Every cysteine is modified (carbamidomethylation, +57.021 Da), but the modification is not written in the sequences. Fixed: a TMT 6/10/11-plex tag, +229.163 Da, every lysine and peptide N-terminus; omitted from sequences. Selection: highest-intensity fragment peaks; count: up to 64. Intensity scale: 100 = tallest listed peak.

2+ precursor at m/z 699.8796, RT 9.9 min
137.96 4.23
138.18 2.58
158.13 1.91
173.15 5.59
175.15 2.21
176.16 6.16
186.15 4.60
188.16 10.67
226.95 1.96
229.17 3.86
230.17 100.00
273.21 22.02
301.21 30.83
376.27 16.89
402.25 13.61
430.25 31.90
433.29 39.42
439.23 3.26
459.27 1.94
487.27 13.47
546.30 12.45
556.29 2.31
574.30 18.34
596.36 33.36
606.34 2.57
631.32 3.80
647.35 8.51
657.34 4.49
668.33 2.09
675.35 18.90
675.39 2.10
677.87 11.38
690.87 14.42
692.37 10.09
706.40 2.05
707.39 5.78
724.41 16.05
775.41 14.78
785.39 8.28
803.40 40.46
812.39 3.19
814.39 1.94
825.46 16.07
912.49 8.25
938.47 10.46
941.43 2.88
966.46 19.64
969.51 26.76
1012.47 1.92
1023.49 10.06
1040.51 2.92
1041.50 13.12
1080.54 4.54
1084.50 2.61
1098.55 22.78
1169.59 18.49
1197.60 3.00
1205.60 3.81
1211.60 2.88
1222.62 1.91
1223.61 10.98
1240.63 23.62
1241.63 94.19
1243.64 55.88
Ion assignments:
| m/z | ion |
|---|---|
| 376.27 | y1 +K |
| 433.29 | y2 +G |
| 596.36 | y3 +Y |
| 724.41 | y4 +Q |
| 825.46 | y5 +T |
| 912.49 | y6 +S |
| 969.51 | y7 +G |
| 1098.55 | y8 +E |
| 301.21 | b1 +A |
| 430.25 | b2 +E |
| 487.27 | b3 +G |
| 574.30 | b4 +S |
| 675.35 | b5 +T |
| 803.40 | b6 +Q |
| 966.46 | b7 +Y |
| 1023.49 | b8 +G |
| 706.40 | y4-18 |
| 707.39 | y4-17 |
| 1080.54 | y8-18 |
| 556.29 | b4-18 |
| 657.34 | b5-18 |
| 785.39 | b6-18 |
| 273.21 | a1 |
| 402.25 | a2 |
| 459.27 | a3 |
| 546.30 | a4 |
| 647.35 | a5 |
| 775.41 | a6 |
| 938.47 | a7 |
| 690.87 | precursor-18^2 |
| 230.17 | tag ion |
Shortlist:
  AEGSTQYGK - almost certain
Modified residues: only the fixed ones
Precursor mass error: -7.9 ppm
Intensity explained: 65%
Backbone bonds with an ion: 8 of 8

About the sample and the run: They suggest casein labelled with tandem mass tags (TMT) and measured in four runs, possibly as a method or standard test. The proteins were cleaved with trypsin. Fragmentation type: HCD.